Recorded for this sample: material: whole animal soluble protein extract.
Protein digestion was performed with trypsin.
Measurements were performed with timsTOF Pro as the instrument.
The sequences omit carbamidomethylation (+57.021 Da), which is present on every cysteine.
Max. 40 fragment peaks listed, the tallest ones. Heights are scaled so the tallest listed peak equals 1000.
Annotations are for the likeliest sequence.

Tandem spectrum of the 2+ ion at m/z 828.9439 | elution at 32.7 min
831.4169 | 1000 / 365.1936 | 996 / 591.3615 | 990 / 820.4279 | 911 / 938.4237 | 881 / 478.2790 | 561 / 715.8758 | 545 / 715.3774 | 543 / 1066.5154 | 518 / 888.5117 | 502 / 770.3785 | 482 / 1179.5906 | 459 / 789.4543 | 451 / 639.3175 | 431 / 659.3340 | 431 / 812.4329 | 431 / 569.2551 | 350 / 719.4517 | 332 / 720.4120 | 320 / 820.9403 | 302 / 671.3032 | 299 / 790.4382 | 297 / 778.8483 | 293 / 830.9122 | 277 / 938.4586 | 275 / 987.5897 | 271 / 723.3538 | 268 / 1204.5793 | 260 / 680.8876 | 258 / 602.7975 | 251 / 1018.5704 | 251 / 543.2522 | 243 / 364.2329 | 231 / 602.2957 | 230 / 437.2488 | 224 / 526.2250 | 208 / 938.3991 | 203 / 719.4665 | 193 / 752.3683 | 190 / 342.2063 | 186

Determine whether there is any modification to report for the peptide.
No, nothing to report.

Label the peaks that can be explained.
y3 = 437.25; y5 = 639.32; y8 = 938.42; y9 = 1066.52; y10 = 1179.59; y12++ = 715.38; b3 = 365.19; b4 = 478.28; b5 = 591.36; b6 = 719.45; b9 = 1018.57; p-NH3++ = 820.43; int LHI = 364.23; y12++ isotope = 715.88

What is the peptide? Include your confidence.
NLHIIKPSDSDYVR, 0.99
Further peaks fit a co-eluting peptide: GQNKDQVVNSIGALSK (2+, m/z 829.45): b5 = 543.25; b7 = 770.38; y9 = 888.51; y10 = 987.59